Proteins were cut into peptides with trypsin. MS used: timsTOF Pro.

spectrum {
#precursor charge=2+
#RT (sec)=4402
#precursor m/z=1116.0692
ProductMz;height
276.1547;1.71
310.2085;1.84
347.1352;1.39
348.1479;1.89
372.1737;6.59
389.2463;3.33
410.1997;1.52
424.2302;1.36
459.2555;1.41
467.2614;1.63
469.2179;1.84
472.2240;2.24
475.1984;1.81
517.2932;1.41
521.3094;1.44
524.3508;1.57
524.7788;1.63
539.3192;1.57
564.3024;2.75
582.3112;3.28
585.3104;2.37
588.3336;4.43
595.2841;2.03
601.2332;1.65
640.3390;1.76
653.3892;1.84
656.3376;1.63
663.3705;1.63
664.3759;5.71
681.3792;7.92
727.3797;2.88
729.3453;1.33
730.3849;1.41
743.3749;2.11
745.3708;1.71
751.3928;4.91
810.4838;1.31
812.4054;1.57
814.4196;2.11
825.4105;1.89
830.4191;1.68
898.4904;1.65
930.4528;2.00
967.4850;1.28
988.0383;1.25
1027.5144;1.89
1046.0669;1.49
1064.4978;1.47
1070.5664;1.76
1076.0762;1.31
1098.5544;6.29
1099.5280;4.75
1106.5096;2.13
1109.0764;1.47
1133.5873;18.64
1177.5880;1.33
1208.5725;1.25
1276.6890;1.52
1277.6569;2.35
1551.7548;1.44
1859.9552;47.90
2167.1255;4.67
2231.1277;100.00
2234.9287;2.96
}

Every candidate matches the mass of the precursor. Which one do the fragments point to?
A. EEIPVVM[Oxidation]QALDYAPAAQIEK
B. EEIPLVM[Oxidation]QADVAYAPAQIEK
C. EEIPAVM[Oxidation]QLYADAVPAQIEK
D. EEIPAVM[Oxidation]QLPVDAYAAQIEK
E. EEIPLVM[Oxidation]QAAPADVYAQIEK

The answer is E, EEIPLVM[Oxidation]QAAPADVYAQIEK. b and y ions matched to peaks: 6 for A, 10 for B, 7 for C, 7 for D and 13 for E.

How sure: 99%
Labelled peaks: y2 (276.1547), internal M[Oxidation]QA (347.1352), b3 (372.1737), y3 (389.2463), y4 (517.2932), b5-H2O (564.3024), b5 (582.3112), y5 (588.3336), a6 (653.3892), internal PLVM[Oxidation]QA (656.3376), b6-H2O (663.3705), b6 (681.3792), y6 (751.3928), y15++ (825.4105), b9 (1027.5144), b10 (1098.5544), y10 (1133.5873), b11-H2O (1177.5880), y17 (1859.9552), precursor (2231.1277)